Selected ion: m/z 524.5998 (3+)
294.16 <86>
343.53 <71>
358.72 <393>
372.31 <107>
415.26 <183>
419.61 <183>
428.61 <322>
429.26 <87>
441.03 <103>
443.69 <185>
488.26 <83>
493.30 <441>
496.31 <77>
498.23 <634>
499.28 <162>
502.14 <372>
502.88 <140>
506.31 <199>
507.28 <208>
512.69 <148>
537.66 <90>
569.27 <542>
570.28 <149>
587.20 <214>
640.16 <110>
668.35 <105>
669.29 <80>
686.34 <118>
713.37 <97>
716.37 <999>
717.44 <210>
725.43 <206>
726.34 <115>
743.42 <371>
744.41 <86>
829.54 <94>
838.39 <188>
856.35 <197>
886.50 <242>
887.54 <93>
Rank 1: ESNNAAVGIFAGFFK [99%]
PTMs: none; Formula: C73H106N18O21; Precursor error: -0.3 ppm; Cleavages seen: 7 of 14; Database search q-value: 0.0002; Order not fixed by the main ion series: E1-A6, G12-F13, F14-K15
Peak annotations: 294.16 y2 | 343.53 b7++ | 358.72 y6++ | 372.31 b8++ | 415.26 y7++ | 428.61 b9++ | 443.69 y8++ | 493.30 y9++ | 498.23 y4 | 499.28 y4 M+1 | 502.14 b10++ | 537.66 b11++ | 569.27 y5 | 570.28 y5 M+1 | 587.20 b6 | 686.34 b7 | 716.37 y6 | 717.44 y6 M+1 | 743.42 b8 | 744.41 b8 M+1 | 829.54 y7 | 838.39 b9-H2O | 856.35 b9 | 886.50 y8 | 887.54 y8 M+1

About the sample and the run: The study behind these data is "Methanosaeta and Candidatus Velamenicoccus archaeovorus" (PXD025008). Sample conditions: run type: fraction series; organism: Methanosaeta and Candidatus Velamenicoccus archaeovorus (enrichment culture); material: cells; medium: methanogenic medium with limonene as carbon source; extract: 10 000 S pellet (10kS cells); fraction: gel slice 01. Cleavage enzyme: trypsin. Acquisition: CID on LTQ Orbitrap Velos. The fragment scans are low resolution (about ±0.5 m/z).